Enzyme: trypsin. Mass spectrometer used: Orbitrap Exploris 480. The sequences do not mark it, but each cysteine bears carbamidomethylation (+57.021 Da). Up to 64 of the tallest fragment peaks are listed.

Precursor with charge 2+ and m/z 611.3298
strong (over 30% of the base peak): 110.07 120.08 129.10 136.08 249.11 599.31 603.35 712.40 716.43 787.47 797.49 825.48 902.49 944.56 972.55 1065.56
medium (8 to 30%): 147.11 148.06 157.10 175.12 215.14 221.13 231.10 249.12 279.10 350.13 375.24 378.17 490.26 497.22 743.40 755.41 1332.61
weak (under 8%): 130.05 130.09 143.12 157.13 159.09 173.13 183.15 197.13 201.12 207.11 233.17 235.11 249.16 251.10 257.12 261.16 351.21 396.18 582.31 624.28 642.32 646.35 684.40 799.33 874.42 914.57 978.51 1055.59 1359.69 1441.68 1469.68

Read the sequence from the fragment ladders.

Precursor at m/z 611.3298 and 2+, hence neutral mass 1220.645 Da.

With water plus a proton (19.018) as the starting point, the y ladder from the C-terminus reads:
y1 175.12: +156.10 = R
y3 375.24: +200.12 = a gap that fits L/I + S, or T + V (order open)
y4 490.26: +115.02 = D
y5 603.35: +113.09 = L/I
y6 716.43: +113.08 = L/I
y7 787.47: +71.04 = A
y8 902.49: +115.02 = D
y9 1065.56: +163.07 = Y
Difference between MH+ and the last y ion: 156.09 = a gap that fits R, or G + V (order open)

Together the steps give (156.09 Da)YDALLD(200.12 Da)R, with each open stretch written as its mass. Each L may be isoleucine.

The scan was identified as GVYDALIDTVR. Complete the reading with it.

The gap of 156.09 is GV, calculated 156.090.
The gap of 200.12 is TV, calculated 200.116.
Whole peptide: calculated 1220.640 Da, measured 1220.645.

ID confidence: firm
Fragment ions: 902.49 [y(8)] | 136.08 [Y immonium] | 787.47 [y(7)] | 603.35 [y(5)] | 1065.56 [y(9)] | 129.10 [a(2)] | 716.43 [y(6)] | 490.26 [y(4)] | 375.24 [y(3)] | 175.12 [y(1)] | 378.17 [VYD internal] | 157.10 [b(2)] | 350.13 [YDA internal]